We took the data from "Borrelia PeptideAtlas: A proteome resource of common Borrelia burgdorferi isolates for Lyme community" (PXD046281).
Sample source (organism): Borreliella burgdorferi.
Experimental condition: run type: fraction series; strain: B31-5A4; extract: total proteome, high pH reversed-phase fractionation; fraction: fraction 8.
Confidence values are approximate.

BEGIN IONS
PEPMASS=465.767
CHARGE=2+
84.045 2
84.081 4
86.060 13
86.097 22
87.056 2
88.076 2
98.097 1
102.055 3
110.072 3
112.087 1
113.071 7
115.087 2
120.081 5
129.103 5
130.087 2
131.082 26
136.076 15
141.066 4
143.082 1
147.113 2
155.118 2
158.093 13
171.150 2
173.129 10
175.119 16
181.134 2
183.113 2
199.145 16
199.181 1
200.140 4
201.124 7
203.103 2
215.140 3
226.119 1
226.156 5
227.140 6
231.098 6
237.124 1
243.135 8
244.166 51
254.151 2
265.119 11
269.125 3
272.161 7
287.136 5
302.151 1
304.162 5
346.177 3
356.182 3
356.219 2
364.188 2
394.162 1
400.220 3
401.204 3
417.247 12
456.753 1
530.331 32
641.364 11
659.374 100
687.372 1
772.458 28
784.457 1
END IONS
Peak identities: 175.12 [y1 +R], 304.16 [y2 +E], 417.25 [y3 +L], 530.33 [y4 +L], 401.20 [b4], 158.09 [y1-NH3], 287.14 [y2-NH3], 400.22 [y3-NH3], 784.46 [y7-NH3], 102.06 [a1], 254.15 [SAI-H2O internal], 272.16 [SAI internal], 356.22 [LLE internal], 84.05 [immonium E-H2O], 86.10 [immonium L/I], 112.09 [immonium R-NH3]
Shortlist:
1) [Acetyl]-SSAILLER 0.99
Modified residues: acetylation on the N-terminus
Molecular formula: C40H71N11O14
Residues the ladder does not order: S1-I4